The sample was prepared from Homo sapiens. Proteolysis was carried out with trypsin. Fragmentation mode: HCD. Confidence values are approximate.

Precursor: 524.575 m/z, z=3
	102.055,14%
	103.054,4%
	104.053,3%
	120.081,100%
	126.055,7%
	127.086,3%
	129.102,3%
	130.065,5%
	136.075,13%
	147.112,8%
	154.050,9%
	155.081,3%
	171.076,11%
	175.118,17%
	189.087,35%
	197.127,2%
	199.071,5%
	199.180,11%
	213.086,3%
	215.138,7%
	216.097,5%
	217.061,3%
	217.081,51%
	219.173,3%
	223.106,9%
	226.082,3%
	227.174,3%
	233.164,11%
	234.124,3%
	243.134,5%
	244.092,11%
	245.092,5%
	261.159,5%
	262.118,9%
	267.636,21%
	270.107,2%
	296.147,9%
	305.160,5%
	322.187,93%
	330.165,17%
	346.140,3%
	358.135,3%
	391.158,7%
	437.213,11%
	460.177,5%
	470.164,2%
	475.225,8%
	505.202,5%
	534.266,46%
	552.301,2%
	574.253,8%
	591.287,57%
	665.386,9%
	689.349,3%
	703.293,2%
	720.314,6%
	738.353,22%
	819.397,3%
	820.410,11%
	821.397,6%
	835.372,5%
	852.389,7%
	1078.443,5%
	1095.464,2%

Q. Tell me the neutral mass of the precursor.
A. 1570.703 Da, obtained as 3 × (m/z − 1.00728).

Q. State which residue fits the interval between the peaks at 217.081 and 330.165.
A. With a residue mass of 113.084, leucine or isoleucine (L/I) matches the gap of 113.084.

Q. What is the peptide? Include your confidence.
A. SEIFNENFGPDFR
Match confidence: secure

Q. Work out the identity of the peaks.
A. {"y(1)+": 175.12, "y(2)+": 322.19, "y(3)+": 437.21, "y(4)+": 534.27, "y(4)++": 267.64, "y(5)++": 296.15, "y(6)+": 738.35, "y(7)+": 852.39, "b(2)+": 217.08, "b(3)+": 330.17, "b(6)+": 720.31, "y(2)-NH3+": 305.16, "y(7)-NH3+": 835.37, "b(2)-H2O+": 199.07, "b(5)-NH3+": 574.25, "b(6)-NH3+": 703.29, "a(2)+": 189.09, "internal-GP-CO": 127.09, "internal-GP": 155.08, "internal-PD": 213.09, "internal-EI-CO": 215.14, "internal-NE-CO": 216.10, "internal-NE-H2O": 226.08, "internal-IF-CO": 233.16, "internal-FN-CO": 234.12, "internal-EI": 243.13, "internal-NE": 244.09, "internal-IF": 261.16, "internal-FN": 262.12, "internal-GPD": 270.11, "internal-NEN": 358.14, "internal-FNE": 391.16, "internal-FNEN": 505.20, "Imm-E": 102.06, "Imm-F": 120.08}

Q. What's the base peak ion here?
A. m/z 120.081 is assigned as Imm-F, that is, the immonium ion of phenylalanine.

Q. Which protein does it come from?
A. Solute carrier family 12 member 2 (SLC12A2, P55011), residues 470 to 482.